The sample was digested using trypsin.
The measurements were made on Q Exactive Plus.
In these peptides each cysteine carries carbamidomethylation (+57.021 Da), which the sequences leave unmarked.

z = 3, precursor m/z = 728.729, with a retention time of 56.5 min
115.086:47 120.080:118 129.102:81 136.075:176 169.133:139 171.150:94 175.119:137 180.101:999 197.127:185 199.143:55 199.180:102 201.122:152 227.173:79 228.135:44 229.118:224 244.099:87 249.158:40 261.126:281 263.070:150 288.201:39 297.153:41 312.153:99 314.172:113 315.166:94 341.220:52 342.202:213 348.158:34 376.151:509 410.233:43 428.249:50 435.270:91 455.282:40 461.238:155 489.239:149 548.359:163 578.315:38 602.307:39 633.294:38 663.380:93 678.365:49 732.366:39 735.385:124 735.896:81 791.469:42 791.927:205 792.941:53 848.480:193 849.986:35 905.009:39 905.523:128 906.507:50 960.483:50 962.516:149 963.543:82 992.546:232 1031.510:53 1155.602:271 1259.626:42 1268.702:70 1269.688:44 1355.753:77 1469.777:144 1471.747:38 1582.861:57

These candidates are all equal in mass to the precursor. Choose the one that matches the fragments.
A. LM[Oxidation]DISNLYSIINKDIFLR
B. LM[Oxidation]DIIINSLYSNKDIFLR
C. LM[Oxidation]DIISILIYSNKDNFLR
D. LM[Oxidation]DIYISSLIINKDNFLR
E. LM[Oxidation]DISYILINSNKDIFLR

Answer: B
Matched b and y fragment ions: 13 for A, 23 for B, 11 for C, 9 for D and 14 for E.

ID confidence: high
Peak identities: 175.119 = y_1, 288.201 = y_2, 435.270 = y_3, 548.359 = y_4, 663.380 = y_5, 791.469 = y_6, 905.523 = y_7, 992.546 = y_8, 1155.602 = y_9, 578.315 = y_9(2+), 1268.702 = y_10, 1355.753 = y_11, 678.365 = y_11(2+), 1469.777 = y_12, 735.385 = y_12(2+), 1582.861 = y_13, 791.927 = y_13(2+), 848.480 = y_14(2+), 905.009 = y_15(2+), 962.516 = y_16(2+), 261.126 = b_2, 376.151 = b_3, 489.239 = b_4, 197.127 = b_2-64, 312.153 = b_3-64, 348.158 = a_3, 461.238 = a_4, 199.180 = internal II-28, 201.122 = internal SL, 227.173 = internal II, 228.135 = internal IN, 229.118 = internal DI, 263.070 = internal M[Oxidation]D, 297.153 = internal INS-18, 315.166 = internal INS, 341.220 = internal IIN, 342.202 = internal DII, 428.249 = internal IINS, 455.282 = internal DIII, 120.080 = Imm-F, 136.075 = Imm-Y